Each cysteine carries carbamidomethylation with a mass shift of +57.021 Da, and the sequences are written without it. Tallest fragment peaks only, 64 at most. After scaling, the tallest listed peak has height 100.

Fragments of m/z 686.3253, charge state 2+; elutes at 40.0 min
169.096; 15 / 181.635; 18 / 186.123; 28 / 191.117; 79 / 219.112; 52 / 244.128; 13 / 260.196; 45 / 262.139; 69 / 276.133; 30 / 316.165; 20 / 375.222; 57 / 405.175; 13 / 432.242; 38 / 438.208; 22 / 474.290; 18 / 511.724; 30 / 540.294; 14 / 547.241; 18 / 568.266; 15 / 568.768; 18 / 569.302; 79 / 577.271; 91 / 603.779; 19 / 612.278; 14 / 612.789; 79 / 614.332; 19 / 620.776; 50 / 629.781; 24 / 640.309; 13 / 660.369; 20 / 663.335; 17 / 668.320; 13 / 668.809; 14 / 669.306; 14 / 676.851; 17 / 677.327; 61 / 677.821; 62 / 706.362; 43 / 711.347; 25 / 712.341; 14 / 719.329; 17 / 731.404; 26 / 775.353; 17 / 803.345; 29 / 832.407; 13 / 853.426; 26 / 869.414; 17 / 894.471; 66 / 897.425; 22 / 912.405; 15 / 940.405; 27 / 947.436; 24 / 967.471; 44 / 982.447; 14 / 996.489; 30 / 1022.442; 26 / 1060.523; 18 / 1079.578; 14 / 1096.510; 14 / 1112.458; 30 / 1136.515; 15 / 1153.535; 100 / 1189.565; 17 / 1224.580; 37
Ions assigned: a2 at 191.117, b2 at 219.112, int DK at 244.128, y2 at 260.196, b3 at 276.133, y3 at 375.222, b4 at 405.175, y4 at 432.242, int HGDK at 438.208, y10-H2O^2 at 568.266, y10-H2O^2 M+1 at 568.768, y5 at 569.302, y10^2 at 577.271, y11-H2O^2 at 603.779, y11^2 at 612.789, b11^2 at 620.776, y6 at 706.362, a7 at 775.353, b7 at 803.345, y7 at 853.426, a8 at 912.405, b8 at 940.405, y8 at 967.471, y9 at 1096.510, b10 at 1112.458, y10-NH3 at 1136.515, y10 at 1153.535, y11 at 1224.580
Sequences that fit:
1. FAGENFHHGDKL [0.99]
Elemental formula: C62H86N18O18
Calculated mass: 1370.6367 Da
Mass error: -0.5 ppm
Backbone bonds with an ion: 11 of 11
Precursor neutral mass: 1370.636 Da
Termini: one end was not made by the enzyme

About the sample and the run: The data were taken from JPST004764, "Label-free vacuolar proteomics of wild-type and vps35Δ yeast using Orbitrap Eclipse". The sample analysed here came from Saccharomyces cerevisiae. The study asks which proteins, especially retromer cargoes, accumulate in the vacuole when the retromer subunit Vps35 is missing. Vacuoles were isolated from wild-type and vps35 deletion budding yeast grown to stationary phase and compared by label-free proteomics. The sample: strain: BY4741; material: isolated vacuoles; genotype: vps35 deletion; time: stationary phase. Protease: trypsin. Run on Orbitrap Eclipse, fragmented with HCD.